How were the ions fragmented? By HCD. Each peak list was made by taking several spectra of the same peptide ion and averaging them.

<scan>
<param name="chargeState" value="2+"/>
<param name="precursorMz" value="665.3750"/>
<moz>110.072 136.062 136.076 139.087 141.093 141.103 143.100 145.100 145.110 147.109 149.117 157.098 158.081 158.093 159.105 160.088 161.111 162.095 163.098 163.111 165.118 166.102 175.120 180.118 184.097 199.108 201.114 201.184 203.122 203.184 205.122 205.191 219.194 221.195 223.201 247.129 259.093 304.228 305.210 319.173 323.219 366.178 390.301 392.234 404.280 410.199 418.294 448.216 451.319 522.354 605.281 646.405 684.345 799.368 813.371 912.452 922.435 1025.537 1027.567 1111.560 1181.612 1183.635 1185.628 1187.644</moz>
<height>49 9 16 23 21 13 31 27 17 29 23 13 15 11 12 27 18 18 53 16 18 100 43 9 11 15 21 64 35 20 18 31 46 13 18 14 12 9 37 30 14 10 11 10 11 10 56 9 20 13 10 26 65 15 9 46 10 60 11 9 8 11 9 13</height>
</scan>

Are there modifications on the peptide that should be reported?
Yes, an iTRAQ 8-plex tag on the N-terminus.

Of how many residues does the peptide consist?
9 amino acid residues.

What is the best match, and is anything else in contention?
(+304.21)-ILDHVEGSR, almost certain, 99%

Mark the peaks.
y6	684.345
b1	418.294
Imm-H	110.072
y8	912.452
y1	175.120
whole tag	305.210
y3	319.173
b3	646.405
y7	799.368
y1-17	158.093
a1	390.301
b4^2	392.234
int(LDH)	366.178
y4	448.216

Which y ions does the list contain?
y1, y3, y4, y6, y7 and y8.

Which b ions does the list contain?
b1, b3 and b4.